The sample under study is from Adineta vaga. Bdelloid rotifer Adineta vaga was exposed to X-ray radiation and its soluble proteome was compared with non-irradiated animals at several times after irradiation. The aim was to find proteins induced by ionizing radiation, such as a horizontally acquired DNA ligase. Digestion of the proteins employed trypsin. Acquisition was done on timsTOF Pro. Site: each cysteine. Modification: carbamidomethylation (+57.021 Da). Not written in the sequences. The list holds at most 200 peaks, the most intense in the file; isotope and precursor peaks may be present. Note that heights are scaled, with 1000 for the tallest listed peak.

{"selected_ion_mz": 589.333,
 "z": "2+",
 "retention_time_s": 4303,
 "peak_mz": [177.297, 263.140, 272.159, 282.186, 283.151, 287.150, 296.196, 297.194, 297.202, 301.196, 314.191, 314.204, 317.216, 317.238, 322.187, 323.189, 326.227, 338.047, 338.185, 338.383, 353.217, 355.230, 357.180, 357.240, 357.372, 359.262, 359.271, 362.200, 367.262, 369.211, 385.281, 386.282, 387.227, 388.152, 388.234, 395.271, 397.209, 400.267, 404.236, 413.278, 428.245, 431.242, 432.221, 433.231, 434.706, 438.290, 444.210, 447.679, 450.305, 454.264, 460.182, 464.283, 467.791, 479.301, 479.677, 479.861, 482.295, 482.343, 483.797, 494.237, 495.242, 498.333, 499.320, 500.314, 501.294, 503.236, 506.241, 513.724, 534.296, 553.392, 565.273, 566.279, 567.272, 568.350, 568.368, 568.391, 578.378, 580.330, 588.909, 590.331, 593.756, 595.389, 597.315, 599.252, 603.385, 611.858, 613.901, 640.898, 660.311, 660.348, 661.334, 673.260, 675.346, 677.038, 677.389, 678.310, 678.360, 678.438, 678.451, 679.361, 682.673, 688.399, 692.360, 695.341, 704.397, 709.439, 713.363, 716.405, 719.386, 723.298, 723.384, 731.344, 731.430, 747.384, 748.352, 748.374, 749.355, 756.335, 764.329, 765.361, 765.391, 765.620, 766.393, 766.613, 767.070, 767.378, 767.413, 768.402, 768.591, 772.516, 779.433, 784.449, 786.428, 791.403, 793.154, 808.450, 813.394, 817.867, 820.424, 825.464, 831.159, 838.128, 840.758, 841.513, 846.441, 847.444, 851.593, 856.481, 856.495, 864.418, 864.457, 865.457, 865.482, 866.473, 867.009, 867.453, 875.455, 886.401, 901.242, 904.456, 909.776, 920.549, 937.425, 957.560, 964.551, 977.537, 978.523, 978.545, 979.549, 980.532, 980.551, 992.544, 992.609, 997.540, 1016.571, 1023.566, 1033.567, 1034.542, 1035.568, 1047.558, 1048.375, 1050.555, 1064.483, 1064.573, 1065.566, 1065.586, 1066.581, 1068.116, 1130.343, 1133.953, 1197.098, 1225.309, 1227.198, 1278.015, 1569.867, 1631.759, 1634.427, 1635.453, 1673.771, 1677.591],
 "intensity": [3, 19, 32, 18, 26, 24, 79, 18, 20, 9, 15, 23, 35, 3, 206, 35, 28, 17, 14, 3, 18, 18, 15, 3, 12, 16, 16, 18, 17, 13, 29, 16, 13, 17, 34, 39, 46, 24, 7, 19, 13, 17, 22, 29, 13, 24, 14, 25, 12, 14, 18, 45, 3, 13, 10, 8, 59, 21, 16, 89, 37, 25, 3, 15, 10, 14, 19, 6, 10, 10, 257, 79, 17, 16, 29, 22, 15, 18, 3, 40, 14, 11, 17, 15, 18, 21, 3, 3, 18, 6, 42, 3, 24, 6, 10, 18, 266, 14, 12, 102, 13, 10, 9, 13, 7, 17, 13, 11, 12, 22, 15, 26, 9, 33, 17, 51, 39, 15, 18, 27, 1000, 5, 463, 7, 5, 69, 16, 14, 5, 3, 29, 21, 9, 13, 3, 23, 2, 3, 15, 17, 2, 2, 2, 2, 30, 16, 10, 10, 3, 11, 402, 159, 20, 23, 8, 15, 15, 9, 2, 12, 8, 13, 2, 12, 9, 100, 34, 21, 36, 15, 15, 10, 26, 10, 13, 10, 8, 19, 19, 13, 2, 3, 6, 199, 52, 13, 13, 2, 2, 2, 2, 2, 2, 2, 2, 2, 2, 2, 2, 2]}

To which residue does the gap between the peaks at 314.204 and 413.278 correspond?
A difference of 99.074 is observed; it matches valine (V), residue mass 99.068.

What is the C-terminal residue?
That is arginine (R).

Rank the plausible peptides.
ISLVSIAGDFR
Assignment confidence: 99%
Also possible: none close

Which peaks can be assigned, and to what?
272.159 [internal SIA], 296.196 [b3-H2O], 297.202 [b3-H2O isotope], 314.204 [b3], 322.187 [y2], 323.189 [y2 isotope], 385.281 [a4], 386.282 [a4 isotope], 395.271 [b4-H2O], 413.278 [b4], 482.295 [b5-H2O], 494.237 [y4], 495.242 [y4 isotope], 500.314 [b5], 565.273 [y5], 566.279 [y5 isotope], 580.330 [parent-H2O^2], 595.389 [b6-H2O], 660.348 [y6-H2O], 661.334 [y6-NH3], 678.360 [y6], 679.361 [y6 isotope], 747.384 [y7-H2O], 748.352 [y7-NH3], 765.391 [y7], 766.393 [y7 isotope], 846.441 [y8-H2O], 847.444 [y8-H2O isotope], 856.481 [b9], 864.457 [y8], 865.457 [y8 isotope], 977.537 [y9], 978.545 [y9 isotope], 1047.558 [y10-NH3], 1064.573 [y10]

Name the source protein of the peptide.
GB1/RHD3-type G domain-containing protein (EDS130_LOCUS28818, A0A815B8K4, Adineta ricciae), residues 42 to 52; number of other genes with the same peptide: 3.

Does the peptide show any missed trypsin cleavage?
No missed cleavages.